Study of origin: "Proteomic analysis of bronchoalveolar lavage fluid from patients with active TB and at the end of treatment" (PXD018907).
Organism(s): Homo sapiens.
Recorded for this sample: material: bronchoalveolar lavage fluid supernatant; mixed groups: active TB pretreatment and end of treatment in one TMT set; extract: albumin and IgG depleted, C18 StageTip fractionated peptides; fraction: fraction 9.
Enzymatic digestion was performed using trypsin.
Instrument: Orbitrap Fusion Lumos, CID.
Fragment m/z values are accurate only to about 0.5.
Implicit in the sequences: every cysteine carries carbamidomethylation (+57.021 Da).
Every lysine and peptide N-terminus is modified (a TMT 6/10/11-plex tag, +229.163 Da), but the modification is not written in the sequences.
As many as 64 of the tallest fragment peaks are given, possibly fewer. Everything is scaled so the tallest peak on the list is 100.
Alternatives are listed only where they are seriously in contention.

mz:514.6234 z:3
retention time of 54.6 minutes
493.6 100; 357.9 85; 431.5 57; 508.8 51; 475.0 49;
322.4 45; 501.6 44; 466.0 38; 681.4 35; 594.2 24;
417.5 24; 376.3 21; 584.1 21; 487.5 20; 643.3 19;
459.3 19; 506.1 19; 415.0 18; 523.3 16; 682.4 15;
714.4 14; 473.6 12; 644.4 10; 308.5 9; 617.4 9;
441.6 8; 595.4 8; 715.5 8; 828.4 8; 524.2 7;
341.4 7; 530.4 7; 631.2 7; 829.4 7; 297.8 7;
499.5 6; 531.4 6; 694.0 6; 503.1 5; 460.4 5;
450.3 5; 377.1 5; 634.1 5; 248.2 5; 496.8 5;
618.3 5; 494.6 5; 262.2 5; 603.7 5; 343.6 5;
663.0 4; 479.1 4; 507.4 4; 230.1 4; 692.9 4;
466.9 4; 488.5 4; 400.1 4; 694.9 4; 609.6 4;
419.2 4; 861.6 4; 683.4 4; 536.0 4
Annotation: [(376.3, "y_1 +K"), (523.3, "y_2 +M(ox)"), (262.2, "y_2(2+)"), (594.2, "y_3 +A"), (681.4, "y_4 +S"), (828.4, "y_5 +F"), (415.0, "y_5(2+)"), (450.3, "y_6(2+) +A"), (643.3, "b_3 +LYH"), (322.4, "b_3(2+)"), (714.4, "b_4 +A"), (357.9, "b_4(2+)"), (431.5, "b_5(2+) +F"), (475.0, "b_6(2+) +S"), (584.1, "b_8(2+) +AM(ox)"), (466.0, "b_6-H2O(2+)"), (508.8, "prec-H2O(3+)"), (377.1, "y_1 13C"), (524.2, "y_2 13C"), (595.4, "y_3 13C"), (644.4, "b_3 13C"), (682.4, "y_4 13C"), (715.5, "b_4 13C")]
Rank 1: LYHAFSAM(ox)K (almost certain, 99%)
Molecular formula: C66[13C]8H114N14[15N]2O17S
Monoisotopic mass: 1540.8478 Da
Mass error: +0.4 ppm
Explained intensity: 58%
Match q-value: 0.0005
Protein match: Plasma protease C1 inhibitor (SERPING1, P05155)
Residues: 153-161
Precursor neutral mass: 1540.848 Da